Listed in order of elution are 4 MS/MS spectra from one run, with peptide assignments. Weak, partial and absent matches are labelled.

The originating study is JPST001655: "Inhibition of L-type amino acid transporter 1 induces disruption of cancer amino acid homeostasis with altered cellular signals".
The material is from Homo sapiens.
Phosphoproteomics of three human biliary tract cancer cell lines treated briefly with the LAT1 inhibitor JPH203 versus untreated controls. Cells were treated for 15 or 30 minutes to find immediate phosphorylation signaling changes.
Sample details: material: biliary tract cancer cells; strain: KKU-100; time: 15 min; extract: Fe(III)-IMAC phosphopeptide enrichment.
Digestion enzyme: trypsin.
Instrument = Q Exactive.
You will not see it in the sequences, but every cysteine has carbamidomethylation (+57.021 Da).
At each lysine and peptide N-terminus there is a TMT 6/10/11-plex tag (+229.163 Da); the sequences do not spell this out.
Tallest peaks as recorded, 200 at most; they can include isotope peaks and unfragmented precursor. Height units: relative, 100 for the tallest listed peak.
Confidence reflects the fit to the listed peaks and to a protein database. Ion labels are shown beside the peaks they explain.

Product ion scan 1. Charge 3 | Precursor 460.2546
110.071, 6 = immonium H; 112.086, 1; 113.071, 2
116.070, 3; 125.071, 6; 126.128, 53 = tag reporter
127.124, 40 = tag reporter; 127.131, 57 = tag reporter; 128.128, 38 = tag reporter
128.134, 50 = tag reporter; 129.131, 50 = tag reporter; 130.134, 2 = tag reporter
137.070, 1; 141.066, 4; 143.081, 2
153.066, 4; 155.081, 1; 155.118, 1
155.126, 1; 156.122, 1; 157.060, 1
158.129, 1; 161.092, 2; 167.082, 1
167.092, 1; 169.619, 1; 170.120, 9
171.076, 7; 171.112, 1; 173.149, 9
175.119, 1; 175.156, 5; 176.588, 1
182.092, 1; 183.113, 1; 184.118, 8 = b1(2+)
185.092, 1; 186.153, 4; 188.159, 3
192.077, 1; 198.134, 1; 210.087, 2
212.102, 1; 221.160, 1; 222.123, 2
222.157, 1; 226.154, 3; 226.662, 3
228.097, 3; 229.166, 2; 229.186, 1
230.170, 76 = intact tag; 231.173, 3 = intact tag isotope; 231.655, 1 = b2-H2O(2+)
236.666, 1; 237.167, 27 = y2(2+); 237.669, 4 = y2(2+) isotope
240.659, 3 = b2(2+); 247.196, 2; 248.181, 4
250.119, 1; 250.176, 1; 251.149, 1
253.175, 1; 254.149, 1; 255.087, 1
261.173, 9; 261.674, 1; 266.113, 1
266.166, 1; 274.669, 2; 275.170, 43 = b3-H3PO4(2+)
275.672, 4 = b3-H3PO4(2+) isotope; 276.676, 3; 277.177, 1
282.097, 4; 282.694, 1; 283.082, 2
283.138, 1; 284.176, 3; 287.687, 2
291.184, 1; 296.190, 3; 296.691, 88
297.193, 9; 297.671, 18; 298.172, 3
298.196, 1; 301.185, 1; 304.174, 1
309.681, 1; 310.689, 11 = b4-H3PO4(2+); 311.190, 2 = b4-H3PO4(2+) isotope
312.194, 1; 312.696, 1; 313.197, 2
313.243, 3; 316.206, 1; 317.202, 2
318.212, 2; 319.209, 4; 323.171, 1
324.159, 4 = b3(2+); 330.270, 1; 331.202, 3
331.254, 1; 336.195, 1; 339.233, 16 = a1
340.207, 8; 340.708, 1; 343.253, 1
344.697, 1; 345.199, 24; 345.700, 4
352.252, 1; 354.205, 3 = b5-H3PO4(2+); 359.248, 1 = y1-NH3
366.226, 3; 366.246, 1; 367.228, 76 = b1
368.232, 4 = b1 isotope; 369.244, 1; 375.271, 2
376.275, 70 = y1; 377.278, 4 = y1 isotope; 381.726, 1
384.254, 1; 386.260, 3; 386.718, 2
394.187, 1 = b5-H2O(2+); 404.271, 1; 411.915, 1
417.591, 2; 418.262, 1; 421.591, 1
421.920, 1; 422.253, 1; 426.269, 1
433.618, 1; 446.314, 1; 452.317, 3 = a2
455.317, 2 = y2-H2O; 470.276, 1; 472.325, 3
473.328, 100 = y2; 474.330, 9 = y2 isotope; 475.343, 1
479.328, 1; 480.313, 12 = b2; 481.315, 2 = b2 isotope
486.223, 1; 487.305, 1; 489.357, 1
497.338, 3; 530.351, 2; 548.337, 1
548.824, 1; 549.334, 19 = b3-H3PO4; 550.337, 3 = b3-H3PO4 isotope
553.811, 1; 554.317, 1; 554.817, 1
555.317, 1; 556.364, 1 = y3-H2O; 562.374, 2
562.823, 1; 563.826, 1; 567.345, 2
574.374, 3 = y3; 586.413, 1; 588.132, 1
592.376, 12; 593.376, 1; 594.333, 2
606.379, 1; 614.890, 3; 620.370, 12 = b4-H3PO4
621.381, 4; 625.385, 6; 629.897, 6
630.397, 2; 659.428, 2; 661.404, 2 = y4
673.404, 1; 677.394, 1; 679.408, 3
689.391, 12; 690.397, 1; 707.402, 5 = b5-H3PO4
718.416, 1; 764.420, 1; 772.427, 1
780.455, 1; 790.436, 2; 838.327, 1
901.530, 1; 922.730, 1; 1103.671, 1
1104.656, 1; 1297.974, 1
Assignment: HLS[+79.9663]ASTPK
ID confidence: near certain
Formula: C52[13C]8H102N13[15N]2O19P | Monoisotopic mass: 1377.7423 Da | Explained intensity: 65% | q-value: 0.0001 | From protein: Protein capicua homolog (CIC, Q96RK0) | Position in protein: 662-669 | Measured neutral mass: 1377.742 Da | Stretches of unproven order: none

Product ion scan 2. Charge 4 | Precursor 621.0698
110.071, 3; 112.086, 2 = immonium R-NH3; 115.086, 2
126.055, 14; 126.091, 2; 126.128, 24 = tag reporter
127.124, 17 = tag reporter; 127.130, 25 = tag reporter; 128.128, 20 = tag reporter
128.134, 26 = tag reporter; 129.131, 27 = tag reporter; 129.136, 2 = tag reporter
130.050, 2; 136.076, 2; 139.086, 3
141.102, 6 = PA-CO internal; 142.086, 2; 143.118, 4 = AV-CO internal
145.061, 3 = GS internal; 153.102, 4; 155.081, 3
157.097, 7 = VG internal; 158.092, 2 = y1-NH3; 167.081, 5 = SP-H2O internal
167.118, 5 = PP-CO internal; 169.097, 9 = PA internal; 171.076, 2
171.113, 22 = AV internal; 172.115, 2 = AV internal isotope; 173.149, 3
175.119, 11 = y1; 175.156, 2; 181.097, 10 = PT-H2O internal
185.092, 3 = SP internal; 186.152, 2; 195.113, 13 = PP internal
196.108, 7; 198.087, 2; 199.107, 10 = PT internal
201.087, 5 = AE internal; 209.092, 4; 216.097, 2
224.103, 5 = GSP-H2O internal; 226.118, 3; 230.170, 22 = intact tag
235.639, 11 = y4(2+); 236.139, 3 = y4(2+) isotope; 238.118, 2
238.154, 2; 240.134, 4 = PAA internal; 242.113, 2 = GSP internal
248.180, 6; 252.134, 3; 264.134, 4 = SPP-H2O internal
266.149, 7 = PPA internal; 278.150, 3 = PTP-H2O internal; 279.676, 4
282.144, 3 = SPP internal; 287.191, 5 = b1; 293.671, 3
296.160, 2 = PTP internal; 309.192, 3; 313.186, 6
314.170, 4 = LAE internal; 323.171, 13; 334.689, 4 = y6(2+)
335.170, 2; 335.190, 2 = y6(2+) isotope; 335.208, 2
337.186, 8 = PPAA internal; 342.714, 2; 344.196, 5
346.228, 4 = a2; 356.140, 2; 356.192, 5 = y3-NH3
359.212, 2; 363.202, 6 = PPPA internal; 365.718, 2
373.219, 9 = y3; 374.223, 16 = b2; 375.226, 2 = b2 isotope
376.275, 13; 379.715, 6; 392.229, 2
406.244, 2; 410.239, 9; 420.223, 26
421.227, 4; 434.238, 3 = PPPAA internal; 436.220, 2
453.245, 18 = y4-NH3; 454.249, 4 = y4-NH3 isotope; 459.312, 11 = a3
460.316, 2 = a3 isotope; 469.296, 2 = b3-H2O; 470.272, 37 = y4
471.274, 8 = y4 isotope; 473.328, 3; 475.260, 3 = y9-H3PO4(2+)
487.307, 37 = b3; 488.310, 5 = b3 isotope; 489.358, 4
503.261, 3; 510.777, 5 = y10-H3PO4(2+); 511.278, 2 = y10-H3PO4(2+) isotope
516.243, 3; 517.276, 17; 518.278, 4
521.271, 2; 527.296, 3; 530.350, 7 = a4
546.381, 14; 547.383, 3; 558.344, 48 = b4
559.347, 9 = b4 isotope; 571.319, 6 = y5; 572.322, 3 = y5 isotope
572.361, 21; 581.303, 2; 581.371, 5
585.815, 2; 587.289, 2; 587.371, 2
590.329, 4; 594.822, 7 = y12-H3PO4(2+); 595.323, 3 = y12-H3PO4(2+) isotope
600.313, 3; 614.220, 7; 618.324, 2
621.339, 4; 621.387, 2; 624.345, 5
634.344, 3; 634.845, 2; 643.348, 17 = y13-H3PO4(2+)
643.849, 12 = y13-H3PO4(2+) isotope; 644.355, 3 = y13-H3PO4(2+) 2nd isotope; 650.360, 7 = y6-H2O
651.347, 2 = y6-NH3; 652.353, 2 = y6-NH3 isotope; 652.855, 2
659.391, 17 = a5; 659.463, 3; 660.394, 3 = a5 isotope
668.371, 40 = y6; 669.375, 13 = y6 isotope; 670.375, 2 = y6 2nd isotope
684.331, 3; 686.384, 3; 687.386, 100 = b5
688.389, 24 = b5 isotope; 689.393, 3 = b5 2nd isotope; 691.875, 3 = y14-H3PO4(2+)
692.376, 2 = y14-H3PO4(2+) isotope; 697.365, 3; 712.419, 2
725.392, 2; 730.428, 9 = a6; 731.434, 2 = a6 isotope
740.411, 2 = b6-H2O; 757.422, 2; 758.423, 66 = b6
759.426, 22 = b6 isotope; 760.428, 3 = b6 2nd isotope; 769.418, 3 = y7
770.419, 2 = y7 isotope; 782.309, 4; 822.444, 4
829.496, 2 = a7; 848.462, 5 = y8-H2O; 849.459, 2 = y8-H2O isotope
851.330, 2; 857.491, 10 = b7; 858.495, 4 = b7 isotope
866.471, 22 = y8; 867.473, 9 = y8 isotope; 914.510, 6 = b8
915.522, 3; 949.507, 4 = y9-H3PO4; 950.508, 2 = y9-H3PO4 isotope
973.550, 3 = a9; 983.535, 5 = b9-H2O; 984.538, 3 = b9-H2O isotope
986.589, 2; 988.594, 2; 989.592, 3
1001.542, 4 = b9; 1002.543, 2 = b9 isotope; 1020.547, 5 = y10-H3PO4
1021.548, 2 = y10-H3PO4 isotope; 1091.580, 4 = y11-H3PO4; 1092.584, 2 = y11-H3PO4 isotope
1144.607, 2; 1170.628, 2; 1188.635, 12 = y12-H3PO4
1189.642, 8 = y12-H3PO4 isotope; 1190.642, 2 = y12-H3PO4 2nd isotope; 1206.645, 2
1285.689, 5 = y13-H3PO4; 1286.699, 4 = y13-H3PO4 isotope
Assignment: GSLAEAVGSPPPAAT[+79.9663]PTPTPPTR
ID confidence: near certain
Formula: C103[13C]4H175N27[15N]O37P | Monoisotopic mass: 2480.2515 Da | Explained intensity: 76% | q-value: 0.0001 | From protein: Epsin-1 (EPN1, Q9Y6I3) | Position in protein: 446-468 | Measured neutral mass: 2480.250 Da | Stretches of unproven order: P10-T15, P21-T22

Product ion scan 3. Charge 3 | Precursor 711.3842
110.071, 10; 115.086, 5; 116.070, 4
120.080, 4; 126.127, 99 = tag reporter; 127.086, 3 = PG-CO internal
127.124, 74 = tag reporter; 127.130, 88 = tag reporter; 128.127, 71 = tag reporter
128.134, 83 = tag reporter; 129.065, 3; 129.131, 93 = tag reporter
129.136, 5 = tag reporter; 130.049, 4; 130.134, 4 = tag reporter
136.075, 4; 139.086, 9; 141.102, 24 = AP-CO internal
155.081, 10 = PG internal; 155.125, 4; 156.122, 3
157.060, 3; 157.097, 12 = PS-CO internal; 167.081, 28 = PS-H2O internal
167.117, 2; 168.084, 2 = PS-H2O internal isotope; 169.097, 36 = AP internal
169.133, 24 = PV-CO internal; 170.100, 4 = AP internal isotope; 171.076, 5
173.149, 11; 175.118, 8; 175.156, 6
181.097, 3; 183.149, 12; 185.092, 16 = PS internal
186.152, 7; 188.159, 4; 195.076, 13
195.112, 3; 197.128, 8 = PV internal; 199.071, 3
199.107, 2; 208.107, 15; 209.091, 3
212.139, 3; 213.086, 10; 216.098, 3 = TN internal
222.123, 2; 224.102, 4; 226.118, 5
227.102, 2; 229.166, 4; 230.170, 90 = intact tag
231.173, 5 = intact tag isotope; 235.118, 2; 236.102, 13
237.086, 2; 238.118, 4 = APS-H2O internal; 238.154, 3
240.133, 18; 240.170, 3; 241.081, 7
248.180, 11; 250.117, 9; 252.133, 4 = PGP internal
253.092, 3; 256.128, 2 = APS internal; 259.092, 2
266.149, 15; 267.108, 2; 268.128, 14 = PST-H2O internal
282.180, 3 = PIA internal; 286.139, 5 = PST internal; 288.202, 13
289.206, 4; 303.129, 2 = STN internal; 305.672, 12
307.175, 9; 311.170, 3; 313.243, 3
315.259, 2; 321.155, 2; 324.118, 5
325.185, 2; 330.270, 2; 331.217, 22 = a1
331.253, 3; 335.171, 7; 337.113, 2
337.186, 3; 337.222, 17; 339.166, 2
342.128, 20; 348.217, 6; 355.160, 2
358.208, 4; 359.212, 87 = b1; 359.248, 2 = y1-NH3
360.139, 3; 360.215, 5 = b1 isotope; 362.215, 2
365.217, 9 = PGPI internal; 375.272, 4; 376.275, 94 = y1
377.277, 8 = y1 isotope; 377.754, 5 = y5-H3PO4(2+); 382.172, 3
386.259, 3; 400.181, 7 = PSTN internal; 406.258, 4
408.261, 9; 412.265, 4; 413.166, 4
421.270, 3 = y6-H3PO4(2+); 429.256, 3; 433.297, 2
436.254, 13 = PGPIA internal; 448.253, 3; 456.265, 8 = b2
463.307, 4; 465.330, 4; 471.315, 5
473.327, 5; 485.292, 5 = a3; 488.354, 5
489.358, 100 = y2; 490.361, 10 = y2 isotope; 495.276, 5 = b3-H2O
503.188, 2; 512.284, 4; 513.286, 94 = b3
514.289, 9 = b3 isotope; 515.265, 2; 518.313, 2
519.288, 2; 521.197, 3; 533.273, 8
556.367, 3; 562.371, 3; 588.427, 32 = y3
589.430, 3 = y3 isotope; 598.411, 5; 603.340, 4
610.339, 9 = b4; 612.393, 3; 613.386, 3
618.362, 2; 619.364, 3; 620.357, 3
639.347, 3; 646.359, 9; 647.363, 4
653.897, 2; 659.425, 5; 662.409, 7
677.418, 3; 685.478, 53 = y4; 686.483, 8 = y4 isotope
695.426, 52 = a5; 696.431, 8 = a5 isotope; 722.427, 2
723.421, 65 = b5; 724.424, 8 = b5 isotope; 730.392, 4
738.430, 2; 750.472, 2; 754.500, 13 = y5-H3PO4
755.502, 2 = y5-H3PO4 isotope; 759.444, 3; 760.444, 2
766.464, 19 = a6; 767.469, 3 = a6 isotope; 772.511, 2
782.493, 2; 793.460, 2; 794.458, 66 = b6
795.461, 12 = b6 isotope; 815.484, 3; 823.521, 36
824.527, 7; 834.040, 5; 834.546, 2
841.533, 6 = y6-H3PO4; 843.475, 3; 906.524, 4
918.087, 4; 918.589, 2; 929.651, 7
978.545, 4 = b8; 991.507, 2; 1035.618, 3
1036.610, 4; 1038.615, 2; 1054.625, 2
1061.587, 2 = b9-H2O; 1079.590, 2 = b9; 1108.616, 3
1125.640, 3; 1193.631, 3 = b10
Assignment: EPGPIAPSTNSS[+79.9663]PVLK
ID confidence: near certain
Formula: C86[13C]8H157N20[15N]2O31P | Monoisotopic mass: 2131.1332 Da | Explained intensity: 71% | From protein: Separin (ESPL1, Q14674) | Position in protein: 1115-1130 | Measured neutral mass: 2131.131 Da | Stretches of unproven order: P7-S8, S11-S12

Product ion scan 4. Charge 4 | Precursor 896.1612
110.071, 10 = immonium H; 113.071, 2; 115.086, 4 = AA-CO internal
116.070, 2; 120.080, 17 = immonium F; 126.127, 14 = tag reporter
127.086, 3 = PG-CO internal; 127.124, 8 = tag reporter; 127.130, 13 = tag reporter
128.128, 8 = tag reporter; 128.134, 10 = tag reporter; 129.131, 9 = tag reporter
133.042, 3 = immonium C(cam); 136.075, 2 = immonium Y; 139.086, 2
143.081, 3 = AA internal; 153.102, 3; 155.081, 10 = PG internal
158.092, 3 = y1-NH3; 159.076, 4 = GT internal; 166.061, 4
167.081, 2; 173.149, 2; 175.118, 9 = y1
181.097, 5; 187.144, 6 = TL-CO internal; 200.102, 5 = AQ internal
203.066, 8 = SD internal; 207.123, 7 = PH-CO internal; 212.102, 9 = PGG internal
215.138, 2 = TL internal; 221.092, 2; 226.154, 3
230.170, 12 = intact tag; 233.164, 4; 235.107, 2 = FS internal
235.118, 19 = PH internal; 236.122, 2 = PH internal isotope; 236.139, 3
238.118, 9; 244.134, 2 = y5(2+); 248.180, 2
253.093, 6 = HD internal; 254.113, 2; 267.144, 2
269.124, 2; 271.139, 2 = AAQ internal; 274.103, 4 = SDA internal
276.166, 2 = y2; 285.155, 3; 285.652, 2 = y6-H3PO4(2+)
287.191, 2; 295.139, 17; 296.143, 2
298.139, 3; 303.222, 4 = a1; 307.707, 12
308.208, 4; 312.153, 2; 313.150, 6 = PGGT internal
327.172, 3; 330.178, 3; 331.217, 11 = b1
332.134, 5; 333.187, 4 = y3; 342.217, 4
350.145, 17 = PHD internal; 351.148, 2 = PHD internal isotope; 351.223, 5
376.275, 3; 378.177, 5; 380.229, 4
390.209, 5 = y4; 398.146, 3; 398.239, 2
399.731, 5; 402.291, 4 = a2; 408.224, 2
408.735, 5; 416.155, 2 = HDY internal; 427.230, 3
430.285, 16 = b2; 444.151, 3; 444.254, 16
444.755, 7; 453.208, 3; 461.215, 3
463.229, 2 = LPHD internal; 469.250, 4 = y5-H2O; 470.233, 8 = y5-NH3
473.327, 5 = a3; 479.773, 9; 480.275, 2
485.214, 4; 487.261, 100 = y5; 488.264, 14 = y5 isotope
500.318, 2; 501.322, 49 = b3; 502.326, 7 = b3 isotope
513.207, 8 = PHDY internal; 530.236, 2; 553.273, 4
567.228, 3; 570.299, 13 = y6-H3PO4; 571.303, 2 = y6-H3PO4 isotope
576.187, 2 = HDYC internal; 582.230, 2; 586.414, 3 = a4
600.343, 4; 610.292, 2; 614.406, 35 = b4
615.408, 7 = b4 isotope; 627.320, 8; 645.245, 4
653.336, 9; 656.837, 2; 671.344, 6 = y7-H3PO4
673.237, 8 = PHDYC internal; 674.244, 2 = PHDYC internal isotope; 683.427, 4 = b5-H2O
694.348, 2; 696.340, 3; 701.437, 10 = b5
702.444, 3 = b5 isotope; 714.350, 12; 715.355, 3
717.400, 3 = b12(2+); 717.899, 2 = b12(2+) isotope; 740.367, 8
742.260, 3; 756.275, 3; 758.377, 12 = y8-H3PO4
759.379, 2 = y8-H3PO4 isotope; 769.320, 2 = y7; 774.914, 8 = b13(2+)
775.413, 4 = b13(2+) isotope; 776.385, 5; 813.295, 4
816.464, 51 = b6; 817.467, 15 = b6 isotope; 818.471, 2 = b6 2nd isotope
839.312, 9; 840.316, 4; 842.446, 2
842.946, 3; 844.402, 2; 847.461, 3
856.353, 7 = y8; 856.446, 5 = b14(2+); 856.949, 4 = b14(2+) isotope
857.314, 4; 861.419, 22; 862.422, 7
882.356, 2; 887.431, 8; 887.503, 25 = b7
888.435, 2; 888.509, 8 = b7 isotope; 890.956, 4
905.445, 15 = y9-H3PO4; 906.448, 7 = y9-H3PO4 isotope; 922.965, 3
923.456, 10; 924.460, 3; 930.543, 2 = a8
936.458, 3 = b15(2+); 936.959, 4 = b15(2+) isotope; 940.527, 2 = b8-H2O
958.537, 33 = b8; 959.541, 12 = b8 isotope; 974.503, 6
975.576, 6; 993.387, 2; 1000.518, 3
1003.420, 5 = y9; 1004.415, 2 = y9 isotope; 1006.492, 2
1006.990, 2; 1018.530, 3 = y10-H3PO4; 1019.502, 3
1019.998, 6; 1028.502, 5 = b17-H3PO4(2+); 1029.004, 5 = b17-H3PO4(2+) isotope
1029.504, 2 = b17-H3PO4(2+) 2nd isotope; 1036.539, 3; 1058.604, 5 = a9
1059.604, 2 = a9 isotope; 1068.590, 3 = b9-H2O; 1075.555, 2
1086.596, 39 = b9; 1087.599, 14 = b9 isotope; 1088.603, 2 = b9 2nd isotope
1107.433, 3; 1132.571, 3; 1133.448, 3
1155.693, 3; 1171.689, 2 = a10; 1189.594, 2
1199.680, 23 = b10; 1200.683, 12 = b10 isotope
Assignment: TVAISDAAQLPHDYCTT[+79.9663]PGGTLFSTT[+79.9663]PGGTR
ID confidence: likely
Other contenders: TVAISDAAQLPHDYCT[+79.9663]TPGGTLFSTT[+79.9663]PGGTR (long shot)
From protein: Eukaryotic translation initiation factor 4E-binding protein 2 (EIF4EBP2, Q13542) | Position in protein: 21-51 | Measured neutral mass: 3580.616 Da